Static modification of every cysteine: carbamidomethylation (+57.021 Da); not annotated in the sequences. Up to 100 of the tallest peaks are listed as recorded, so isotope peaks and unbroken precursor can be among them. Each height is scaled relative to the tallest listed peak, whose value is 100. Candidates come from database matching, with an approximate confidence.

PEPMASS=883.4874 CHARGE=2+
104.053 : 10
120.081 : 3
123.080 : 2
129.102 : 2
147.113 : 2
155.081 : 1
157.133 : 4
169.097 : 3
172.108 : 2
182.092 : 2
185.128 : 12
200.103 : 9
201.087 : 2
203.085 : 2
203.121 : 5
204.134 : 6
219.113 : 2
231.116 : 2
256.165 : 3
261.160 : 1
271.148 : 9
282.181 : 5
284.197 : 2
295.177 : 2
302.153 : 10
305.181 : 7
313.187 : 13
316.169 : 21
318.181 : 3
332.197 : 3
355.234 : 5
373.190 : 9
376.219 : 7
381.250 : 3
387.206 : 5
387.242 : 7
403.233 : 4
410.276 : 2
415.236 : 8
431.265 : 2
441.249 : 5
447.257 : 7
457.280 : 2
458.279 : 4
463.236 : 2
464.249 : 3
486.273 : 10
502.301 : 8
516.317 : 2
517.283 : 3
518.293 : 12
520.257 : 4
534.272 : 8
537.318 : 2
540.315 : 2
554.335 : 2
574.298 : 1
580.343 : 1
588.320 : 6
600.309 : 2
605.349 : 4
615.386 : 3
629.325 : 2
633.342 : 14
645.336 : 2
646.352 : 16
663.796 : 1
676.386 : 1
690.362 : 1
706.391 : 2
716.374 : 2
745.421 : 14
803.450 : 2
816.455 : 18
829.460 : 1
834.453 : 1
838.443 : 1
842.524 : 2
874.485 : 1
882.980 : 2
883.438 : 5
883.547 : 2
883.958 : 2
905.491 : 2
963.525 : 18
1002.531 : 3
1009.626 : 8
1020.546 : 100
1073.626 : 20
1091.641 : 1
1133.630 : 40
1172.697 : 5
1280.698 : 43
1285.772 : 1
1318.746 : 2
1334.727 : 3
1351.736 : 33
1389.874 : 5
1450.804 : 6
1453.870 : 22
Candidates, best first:
1. LAMVAFLGFAVQAAATGK (confidence 99%)
Modifications: none
Monoisotopic mass: 1764.9597 Da
Cleavages seen: 16 of 17
Observed mass: 1764.960 Da
Identified fragments: 1020.546 y11, 1280.698 y13, 1133.630 y12, 1351.736 y14, 316.169 b3, 963.525 y10, 816.455 y9, 646.352 y7, 745.421 y8, 633.342 b6, 518.293 y6, 185.128 b2, 302.153 internal AMV, 486.273 b5, 104.053 imm(M), 373.190 internal AMVA, 200.103 internal QA, 415.236 b4, 376.219 y4, 305.181 y3, 447.257 y5, 387.242 a4, 1450.804 y15, 204.134 y2, 203.121 internal MV-28, 458.279 a5, 605.349 a6, 157.133 a2, 332.197 internal AFL, 120.081 imm(F), 1002.531 y11-18, 318.181 internal VAF, 431.265 internal VAFL, 629.325 y7-17, 147.113 y1, 803.450 b8, 219.113 internal AF, 203.085 internal AM, 129.102 y1-18, 172.108 internal QA-28, 231.116 internal MV, 261.160 internal FL, 874.485 prec-18^2

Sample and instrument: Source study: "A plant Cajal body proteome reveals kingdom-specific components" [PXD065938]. Organism(s): Nicotiana benthamiana. Sample details: material: leaf nuclear fractions and isolated Cajal bodies; extract: fluorescence-activated sorted nuclei and particles, crosslink reversed; method: label-free, Orbitrap Exploris 480, top20 HCD; pooled peak list. Proteolysis: trypsin. Fragment peaks have been charge-reduced to 1+ wherever their charge could be determined.